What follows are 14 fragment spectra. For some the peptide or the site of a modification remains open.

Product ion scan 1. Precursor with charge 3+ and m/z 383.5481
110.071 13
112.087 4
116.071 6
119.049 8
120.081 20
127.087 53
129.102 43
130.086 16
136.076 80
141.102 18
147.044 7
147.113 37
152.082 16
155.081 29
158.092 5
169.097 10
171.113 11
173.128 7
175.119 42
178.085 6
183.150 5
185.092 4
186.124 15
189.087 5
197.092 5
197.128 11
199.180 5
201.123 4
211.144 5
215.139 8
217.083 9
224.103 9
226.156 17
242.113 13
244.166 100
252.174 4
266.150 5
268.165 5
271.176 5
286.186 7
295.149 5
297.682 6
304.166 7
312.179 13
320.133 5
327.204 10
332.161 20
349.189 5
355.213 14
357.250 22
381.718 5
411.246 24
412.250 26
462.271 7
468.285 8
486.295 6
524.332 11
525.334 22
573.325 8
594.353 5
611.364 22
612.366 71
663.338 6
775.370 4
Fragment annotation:
y1+ +K: 147.113
y2+ +P: 244.166
y3+ +L: 357.250
y4+ +E: 486.295
y5+ +S: 573.325
b2+ +YK(+57.02): 349.189
b3+ +L: 462.271
y1-H2O+: 129.102
y1-NH3+: 130.086
y2-H2O+: 226.156
y4-H2O+: 468.285
b2-NH3+: 332.161
b6-NH3+: 775.370
Y immonium: 136.076
Candidates: {"YK(+57.02)LNSELPK": "fair, 75%"}

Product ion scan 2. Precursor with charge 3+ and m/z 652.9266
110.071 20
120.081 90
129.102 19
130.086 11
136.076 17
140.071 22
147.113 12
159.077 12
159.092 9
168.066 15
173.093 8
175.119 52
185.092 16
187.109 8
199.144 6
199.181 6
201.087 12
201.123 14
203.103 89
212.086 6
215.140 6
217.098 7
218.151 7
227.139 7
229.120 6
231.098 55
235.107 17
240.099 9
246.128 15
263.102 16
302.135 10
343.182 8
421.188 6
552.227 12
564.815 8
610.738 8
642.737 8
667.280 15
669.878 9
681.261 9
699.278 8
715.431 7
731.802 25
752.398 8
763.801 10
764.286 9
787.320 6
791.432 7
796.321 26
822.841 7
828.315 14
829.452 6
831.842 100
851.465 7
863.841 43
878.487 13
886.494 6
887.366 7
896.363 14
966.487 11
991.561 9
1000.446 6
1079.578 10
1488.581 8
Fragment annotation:
y1+ +R: 175.119
y3+ +MD: 421.188
y4+ +M: 552.227
y10++: 642.737
y11++ +L: 699.278
y12++ +E: 763.801
y14++ +AE: 863.841
b2+ +TE: 231.098
b3+ +A: 302.135
y10-CH4SO++: 610.738
y11-CH4SO++: 667.280
y12-CH4SO++: 731.802
y14-CH4SO++: 831.842
a2+: 203.103
F immonium: 120.081
Candidates: {"TEAEELFGETM(+15.99)EMMDR and a sodium ion in place of a proton (+21.982 Da), position not fixed by the fragments": "good, 90%"}
Protein's organism: Homo sapiens

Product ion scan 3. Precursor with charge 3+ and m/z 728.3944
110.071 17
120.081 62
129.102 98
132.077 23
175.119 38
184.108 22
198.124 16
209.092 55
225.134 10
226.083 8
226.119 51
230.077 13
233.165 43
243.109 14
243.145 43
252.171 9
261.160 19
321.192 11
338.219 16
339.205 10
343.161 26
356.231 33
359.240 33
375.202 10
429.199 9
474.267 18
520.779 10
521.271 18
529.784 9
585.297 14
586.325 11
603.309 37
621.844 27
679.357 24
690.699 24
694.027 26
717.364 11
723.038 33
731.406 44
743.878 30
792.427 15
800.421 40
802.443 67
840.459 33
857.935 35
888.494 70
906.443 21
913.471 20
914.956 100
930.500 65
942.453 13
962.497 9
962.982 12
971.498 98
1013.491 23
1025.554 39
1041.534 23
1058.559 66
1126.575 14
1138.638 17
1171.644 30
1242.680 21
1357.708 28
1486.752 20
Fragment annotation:
y1+ +R: 175.119
y5+: 603.309
y8+ +AR(+0.98)V: 930.500
y9+ +Q: 1058.559
y9++: 529.784
y10+ +I: 1171.644
y10++: 586.325
y11+ +A: 1242.680
y11++: 621.844
y19+++: 690.699
y5-H2O+: 585.297
y8-NH3+: 913.471
y9-NH3+: 1041.534
y9-H2O++: 520.779
y9-NH3++: 521.271
int. DALE: 429.199
Candidates: {"LSGLERDVAAIQAR(+0.98)VDALER": "tentative, 40%"}

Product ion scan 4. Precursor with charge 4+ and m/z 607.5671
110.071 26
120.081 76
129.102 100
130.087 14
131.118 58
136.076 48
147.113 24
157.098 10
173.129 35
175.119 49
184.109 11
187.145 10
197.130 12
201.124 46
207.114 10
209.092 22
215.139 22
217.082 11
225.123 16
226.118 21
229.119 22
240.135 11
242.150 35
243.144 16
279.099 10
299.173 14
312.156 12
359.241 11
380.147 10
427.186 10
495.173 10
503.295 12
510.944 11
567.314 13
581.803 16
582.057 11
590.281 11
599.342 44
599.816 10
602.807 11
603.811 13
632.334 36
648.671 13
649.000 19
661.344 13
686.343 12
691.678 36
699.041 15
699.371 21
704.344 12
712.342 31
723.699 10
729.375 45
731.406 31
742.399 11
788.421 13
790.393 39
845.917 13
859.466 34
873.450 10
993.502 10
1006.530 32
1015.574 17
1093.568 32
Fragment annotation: nothing assigned
Candidates: unidentified

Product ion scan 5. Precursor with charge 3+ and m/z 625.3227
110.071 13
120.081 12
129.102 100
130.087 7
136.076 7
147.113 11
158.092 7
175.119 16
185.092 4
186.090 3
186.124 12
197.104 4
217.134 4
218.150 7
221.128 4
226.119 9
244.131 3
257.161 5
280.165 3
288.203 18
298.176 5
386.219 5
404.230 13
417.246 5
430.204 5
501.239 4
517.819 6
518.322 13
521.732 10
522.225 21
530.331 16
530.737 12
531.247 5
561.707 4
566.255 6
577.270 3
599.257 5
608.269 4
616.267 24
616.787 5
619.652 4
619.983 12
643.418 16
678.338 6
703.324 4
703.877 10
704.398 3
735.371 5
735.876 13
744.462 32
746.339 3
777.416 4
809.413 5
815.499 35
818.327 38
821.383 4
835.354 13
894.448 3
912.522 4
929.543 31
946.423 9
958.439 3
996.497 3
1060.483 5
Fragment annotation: nothing assigned
Candidates: unidentified

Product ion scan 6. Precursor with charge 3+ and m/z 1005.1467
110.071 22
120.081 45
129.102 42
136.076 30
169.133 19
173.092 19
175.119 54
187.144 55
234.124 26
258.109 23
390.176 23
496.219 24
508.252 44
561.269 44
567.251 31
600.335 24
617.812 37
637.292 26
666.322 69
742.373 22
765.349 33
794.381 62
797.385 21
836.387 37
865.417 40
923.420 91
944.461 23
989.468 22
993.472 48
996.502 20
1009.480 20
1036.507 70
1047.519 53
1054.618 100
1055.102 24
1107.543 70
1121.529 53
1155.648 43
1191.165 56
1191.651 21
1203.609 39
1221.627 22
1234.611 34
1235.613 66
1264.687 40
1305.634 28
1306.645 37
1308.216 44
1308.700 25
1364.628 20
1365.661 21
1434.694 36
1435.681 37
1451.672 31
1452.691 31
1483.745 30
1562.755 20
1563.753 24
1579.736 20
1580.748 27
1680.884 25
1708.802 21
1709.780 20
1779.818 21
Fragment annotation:
y1+ +R: 175.119
y4+ +GFE: 508.252
y5+ +E: 637.292
y6+ +Q: 765.349
y7+ +A: 836.387
y8+ +S: 923.420
y9+ +L: 1036.507
y10+ +A: 1107.543
y11+ +Q: 1235.613
y12+ +E: 1364.628
y13+ +S: 1451.672
y15+ +GA: 1579.736
y17+ +AE: 1779.818
b5+: 496.219
b6+ +A: 567.251
b7+ +V: 666.322
b8+ +Q: 794.381
b9+ +A: 865.417
b10+ +Q: 993.472
b11+ +Q: 1121.529
b12+ +L: 1234.611
b14+ +AE: 1434.694
b16+ +GA: 1562.755
int. EQ: 258.109
F immonium: 120.081
b16+ M+1: 1563.753
y15+ M+1: 1580.748
Candidates: {"QQGAE(-18.01)AVQAQQLAEGASEQALSAQEGFER": "fair, 70%"}

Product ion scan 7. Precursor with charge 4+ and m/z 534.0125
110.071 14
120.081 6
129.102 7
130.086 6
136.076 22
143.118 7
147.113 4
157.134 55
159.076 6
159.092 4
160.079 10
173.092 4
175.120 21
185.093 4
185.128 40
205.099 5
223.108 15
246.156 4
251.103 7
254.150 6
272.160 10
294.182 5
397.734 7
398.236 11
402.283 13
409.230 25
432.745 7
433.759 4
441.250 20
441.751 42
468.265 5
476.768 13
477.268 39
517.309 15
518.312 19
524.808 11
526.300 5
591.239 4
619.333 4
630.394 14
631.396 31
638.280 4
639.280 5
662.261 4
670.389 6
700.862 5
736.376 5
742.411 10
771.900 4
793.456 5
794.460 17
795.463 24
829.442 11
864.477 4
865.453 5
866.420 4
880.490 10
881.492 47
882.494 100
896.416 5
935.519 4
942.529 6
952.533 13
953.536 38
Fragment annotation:
y1+ +R: 175.120
y3+ +PH: 409.230
y6+ +PHV: 742.411
y7+ +S: 829.442
y8+ +L: 942.529
y11++ +GTH: 619.333
y12++ +Y: 700.862
y13++ +A: 736.376
y14++ +A: 771.900
b6+: 591.239
H immonium: 110.071
Y immonium: 136.076
Candidates: {"M(+15.99)T(-18.01)TTSAAAYGTHLSPHVPHR": "speculative, 10%", "M(+15.99)TT(-18.01)TSAAAYGTHLSPHVPHR": "speculative, 10%", "M(+15.99)TTT(-18.01)SAAAYGTHLSPHVPHR": "speculative, 10%", "M(+15.99)TTTS(-18.01)AAAYGTHLSPHVPHR": "speculative, 10%"}
The doubt is over which residue is modified.

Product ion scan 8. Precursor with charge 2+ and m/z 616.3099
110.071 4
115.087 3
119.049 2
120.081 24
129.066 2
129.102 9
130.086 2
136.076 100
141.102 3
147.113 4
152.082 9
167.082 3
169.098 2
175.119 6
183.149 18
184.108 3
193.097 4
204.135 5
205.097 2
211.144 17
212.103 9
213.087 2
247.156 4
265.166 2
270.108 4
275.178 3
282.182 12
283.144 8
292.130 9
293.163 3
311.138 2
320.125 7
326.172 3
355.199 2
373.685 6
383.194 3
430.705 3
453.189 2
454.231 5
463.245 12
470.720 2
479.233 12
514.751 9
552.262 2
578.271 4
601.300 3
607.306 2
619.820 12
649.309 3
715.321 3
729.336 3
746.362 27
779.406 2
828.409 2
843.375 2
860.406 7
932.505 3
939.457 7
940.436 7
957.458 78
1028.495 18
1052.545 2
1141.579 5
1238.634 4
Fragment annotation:
y1+ +K: 147.113
y2+ +G: 204.135
y8+: 939.457
y9+ +L: 1052.545
b2+ +(+42.01)-HL: 293.163
b3+ +C(+57.02): 453.189
b4+ +V: 552.262
b5+ +Y: 715.321
b6+ +L: 828.409
b7+ +E: 957.458
b7++: 479.233
b8+ +A: 1028.495
b8++: 514.751
y1-H2O+: 129.102
y1-NH3+: 130.086
a1+: 152.082
a2+: 265.166
prec-H2O++: 607.306
int. AG: 129.066
H immonium: 110.071
Y immonium: 136.076
Candidates: {"(+42.01)-HLC(+57.02)VYLEAGK": "good, 85%"}
Intensity explained: 51%
Protein's organism: Homo sapiens

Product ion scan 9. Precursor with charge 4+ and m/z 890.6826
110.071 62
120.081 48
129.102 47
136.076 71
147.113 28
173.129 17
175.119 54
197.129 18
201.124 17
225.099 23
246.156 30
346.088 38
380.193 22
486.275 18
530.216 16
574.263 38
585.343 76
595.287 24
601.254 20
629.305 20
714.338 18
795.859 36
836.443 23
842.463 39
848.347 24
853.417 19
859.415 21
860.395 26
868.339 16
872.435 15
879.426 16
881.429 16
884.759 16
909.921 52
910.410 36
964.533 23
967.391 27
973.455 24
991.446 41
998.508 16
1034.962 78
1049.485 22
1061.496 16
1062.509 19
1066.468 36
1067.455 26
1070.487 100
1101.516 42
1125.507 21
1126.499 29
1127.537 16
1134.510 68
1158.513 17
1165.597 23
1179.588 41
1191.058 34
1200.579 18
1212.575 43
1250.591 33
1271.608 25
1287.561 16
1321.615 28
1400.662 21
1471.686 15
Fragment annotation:
y1+ +R: 175.119
y11+: 1287.561
y13++ +FR: 795.859
y14++ +E: 860.395
y15++ +V: 909.921
y16++ +Y: 991.446
y17++ +S: 1034.962
y18++ +A: 1070.487
y19++ +Q: 1134.510
y20++ +L: 1191.058
b2+ +VP: 197.129
b5+ +FLQ: 585.343
b9+: 964.533
y18-H2O++: 1061.496
y19-H2O++: 1125.507
int. QPPG: 380.193
int. PFLQ: 486.275
int. PPGQSQ: 595.287
F immonium: 120.081
Y immonium: 136.076
Candidates: {"VPFLQPPGQSQLQASYVEFRPSQGC(+57.02)SP(+15.99)GYYR": "speculative, 35%"}

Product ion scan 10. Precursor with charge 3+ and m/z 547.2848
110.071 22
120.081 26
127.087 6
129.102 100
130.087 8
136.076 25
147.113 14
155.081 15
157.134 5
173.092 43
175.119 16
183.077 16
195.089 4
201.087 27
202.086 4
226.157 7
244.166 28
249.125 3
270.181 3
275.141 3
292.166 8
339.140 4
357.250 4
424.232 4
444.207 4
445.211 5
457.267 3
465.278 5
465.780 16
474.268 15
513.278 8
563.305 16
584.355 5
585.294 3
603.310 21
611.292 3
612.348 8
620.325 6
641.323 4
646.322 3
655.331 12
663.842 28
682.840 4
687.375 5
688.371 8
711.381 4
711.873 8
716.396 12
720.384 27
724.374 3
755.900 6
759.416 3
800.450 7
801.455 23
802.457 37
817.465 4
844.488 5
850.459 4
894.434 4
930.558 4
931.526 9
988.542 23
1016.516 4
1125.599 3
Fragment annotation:
y1+ +R: 175.119
y4+ +GLE: 474.268
y5+ +E: 603.310
y6+ +I: 716.396
y7+ +K: 844.488
y8+ +S: 931.526
y9+ +G: 988.542
y10+ +H: 1125.599
y10++: 563.305
y11++ +N: 620.325
y12++ +S: 663.842
y13++ +I: 720.384
y14++ +A: 755.900
b2+ +(+42.01)-SA: 201.087
y5-H2O+: 585.294
y12-NH3++: 655.331
y13-H2O++: 711.381
y13-NH3++: 711.873
b2-H2O+: 183.077
a2+: 173.092
int. HG: 195.089
int. SNH: 339.140
H immonium: 110.071
Candidates: {"(+42.01)-SAISNHGSKIEGLER": "good, 85%"}
Intensity explained: 43%
Protein's organism: Homo sapiens

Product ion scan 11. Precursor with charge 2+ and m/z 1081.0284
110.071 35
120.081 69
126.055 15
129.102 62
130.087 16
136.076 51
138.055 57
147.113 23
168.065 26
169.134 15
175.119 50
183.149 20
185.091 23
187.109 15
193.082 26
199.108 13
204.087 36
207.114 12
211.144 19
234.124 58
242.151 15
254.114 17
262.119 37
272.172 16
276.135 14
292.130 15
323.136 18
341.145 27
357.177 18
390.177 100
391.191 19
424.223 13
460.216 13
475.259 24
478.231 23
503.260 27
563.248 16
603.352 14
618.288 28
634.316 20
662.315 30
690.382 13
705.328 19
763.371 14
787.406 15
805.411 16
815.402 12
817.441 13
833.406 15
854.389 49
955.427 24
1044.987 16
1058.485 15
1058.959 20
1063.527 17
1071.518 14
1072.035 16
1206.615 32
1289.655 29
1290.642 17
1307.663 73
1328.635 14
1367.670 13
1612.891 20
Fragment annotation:
y2+ +SS: 193.082
y9+: 854.389
y10+ +T: 955.427
y13+ +PLY: 1328.635
b2+ +NF: 262.119
b3+ +Q: 390.177
b4+ +L: 503.260
b5+ +D: 618.288
b10+: 1206.615
b11+ +T: 1307.663
y5-H2O+: 478.231
b7-H2O+: 815.402
b11-H2O+: 1289.655
b11-NH3+: 1290.642
a2+: 234.124
int. PL-CO: 183.149
int. PS: 185.091
int. VS: 187.109
int. TP: 199.108
int. PL: 211.144
int. QL: 242.151
int. FQ: 276.135
int. SFG: 292.130
int. QLD: 357.177
int. PLYT: 475.259
int. PSSSFG: 563.248
F immonium: 120.081
Y immonium: 136.076
Candidates: {"NFQLDSKPLYTPSSSFGVSS": "good, 90%"}
Intensity explained: 53%
Protein's organism: Homo sapiens
Cleavage: one end was not made by the enzyme

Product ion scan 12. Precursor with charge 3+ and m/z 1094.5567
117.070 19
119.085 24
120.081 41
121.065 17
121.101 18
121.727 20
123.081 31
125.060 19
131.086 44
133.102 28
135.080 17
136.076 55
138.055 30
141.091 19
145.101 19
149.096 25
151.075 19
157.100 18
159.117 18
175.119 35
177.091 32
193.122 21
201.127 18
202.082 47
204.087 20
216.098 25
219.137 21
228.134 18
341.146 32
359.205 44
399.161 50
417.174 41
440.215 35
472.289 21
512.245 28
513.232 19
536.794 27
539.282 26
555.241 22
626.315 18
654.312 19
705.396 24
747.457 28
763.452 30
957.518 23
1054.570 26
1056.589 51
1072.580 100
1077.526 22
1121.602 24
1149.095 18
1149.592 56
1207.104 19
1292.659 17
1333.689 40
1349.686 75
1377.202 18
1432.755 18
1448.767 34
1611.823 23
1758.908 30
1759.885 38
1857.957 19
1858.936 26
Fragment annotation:
y1+ +R: 175.119
y3+ +PS: 359.205
y4+ +L: 472.289
y6+ +FK: 747.457
y9+ +PP(+15.99)D: 1072.580
y9++: 536.794
y11+ +GY: 1292.659
y12+ +G: 1349.686
y13+ +V: 1448.767
y14+ +Y: 1611.823
y15+ +F: 1758.908
y16+ +V: 1857.957
y20++: 1149.095
b2+ +NS: 202.082
b4+ +NT: 417.174
y4-NH3++: 228.134
y8-H2O+: 957.518
y9-H2O+: 1054.570
b4-H2O+: 399.161
b5-H2O+: 512.245
b5-NH3+: 513.232
b6-NH3+: 626.315
int. NT: 216.098
int. PEN: 341.146
int. NLDP: 440.215
int. PENVV: 539.282
F immonium: 120.081
Y immonium: 136.076
Candidates: {"NSNTLLNLDPENVVFYVGGYPP(+15.99)DFKLPSR": "tentative, 40%", "NSNTLLNLDPENVVFYVGGYP(+15.99)PDFKLPSR": "speculative, 35%"}
The doubt is over which residue is modified.

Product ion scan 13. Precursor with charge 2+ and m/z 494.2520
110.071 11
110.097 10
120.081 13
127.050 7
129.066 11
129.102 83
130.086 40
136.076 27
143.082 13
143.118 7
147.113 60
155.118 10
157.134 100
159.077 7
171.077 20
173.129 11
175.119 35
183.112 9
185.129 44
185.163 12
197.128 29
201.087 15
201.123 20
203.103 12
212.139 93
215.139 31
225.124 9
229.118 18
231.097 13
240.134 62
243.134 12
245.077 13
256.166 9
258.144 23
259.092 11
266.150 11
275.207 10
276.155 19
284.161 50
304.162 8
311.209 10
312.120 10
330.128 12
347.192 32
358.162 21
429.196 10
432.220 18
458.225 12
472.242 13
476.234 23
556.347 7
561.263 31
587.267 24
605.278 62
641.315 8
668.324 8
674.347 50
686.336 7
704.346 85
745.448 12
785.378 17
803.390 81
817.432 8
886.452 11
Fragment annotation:
y1+ +K: 147.113
y2+ +E: 276.155
y3+ +A: 347.192
y4+ +E: 476.234
y5+ +E: 605.278
y6+ +V: 704.346
y7+ +L: 817.432
y8+ +S(-18.01): 886.452
b2+ +TS(-18.01): 171.077
b3+ +L: 284.161
b6+ +VEE: 641.315
y1-H2O+: 129.102
y1-NH3+: 130.086
y2-H2O+: 258.144
y4-H2O+: 458.225
y5-H2O+: 587.267
y6-H2O+: 686.336
b3-H2O+: 266.150
a2+: 143.082
a3+: 256.166
int. EEA-H2O: 312.120
int. EEA: 330.128
int. VEE: 358.162
int. VEEA: 429.196
Candidates: {"TS(-18.01)LVEEAEK": "tentative, 60%", "T(-18.01)SLVEEAEK": "speculative, 30%"}
The doubt is over which residue is modified.
Protein's organism: Homo sapiens

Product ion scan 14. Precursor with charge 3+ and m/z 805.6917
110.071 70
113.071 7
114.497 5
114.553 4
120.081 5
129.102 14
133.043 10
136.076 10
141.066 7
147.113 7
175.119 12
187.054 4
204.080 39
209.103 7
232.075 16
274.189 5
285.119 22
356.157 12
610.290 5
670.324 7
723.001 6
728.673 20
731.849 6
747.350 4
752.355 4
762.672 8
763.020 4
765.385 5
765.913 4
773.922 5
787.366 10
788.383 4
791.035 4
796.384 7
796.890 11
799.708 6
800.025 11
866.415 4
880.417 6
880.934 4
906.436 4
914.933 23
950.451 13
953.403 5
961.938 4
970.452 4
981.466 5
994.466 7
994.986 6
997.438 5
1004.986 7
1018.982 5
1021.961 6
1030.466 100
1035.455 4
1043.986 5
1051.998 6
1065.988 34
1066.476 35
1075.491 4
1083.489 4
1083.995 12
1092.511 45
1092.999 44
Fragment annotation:
y2+ +HE: 285.119
y3+ +A: 356.157
y9+: 953.403
y16++: 970.452
y17++ +F: 1043.986
y18++ +P: 1092.511
y18+++: 728.673
y19+++ +A: 752.355
b2+ +C(+57.02)A: 232.075
b11++: 731.849
b14++ +PAE: 880.417
b17++ +GQD: 1030.466
b18++ +A: 1065.988
y16-NH3++: 961.938
y18-NH3++: 1083.995
b17-NH3++: 1021.961
a1+: 133.043
a2+: 204.080
prec-NH3+++: 800.025
int. AH: 209.103
H immonium: 110.071
F immonium: 120.081
Y immonium: 136.076
Candidates: {"C(+57.02)APFYNNRPWRPAEGQDAHE": "good, 90%"}
Intensity explained: 58%
Protein's organism: Homo sapiens
Cleavage: one end was not made by the enzyme

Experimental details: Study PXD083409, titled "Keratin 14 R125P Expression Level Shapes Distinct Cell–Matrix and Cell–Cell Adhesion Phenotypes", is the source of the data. Sampled organism(s): Homo sapiens. Sample details: material: integrin adhesion complexes from keratinocytes; time: 72 h culture; extract: DTBP-crosslinked integrin adhesion complex isolation, in-gel trypsin digestion. Enzyme used for proteolysis: trypsin. The instrument was Q Exactive HF.